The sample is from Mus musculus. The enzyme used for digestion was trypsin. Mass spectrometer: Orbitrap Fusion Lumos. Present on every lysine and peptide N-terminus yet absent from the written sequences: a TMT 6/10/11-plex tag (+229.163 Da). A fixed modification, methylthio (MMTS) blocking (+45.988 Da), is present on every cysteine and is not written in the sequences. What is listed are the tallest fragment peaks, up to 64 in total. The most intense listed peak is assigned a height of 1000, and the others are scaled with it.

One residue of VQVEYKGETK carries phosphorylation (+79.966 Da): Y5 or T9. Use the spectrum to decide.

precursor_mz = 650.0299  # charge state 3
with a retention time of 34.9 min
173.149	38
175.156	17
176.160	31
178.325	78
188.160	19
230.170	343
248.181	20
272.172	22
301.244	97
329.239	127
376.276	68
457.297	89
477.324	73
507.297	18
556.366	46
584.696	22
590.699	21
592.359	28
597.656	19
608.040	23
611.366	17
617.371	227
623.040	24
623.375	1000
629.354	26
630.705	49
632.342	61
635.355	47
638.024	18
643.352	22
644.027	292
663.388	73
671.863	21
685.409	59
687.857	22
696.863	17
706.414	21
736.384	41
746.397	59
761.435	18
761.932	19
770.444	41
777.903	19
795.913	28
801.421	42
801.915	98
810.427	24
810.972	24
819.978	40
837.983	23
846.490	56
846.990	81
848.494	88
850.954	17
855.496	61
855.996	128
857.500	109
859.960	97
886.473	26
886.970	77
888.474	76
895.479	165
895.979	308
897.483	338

Modified at Y5: VQVEY[Phospho]KGETK. The modification must be on Y5, not on T9, to fit y2 at 477.324, y4 at 663.388 and b8(2+) at 736.384.

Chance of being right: 99%
Peak annotations:
230.170,whole tag
301.244,a1
329.239,b1
376.276,y1
457.297,b2
477.324,y2
556.366,b3
617.371,prec-98(3+)
632.342,y6(2+)
643.352,b6(2+)
644.027,prec-18(3+)
663.388,y4
671.863,b7(2+)
685.409,b4
687.857,y7-18(2+)
696.863,y7(2+)
736.384,b8(2+)
746.397,y8(2+)
777.903,b9-18(2+)
801.421,y9-18(2+)
801.915,y9-17(2+)
810.427,y9(2+)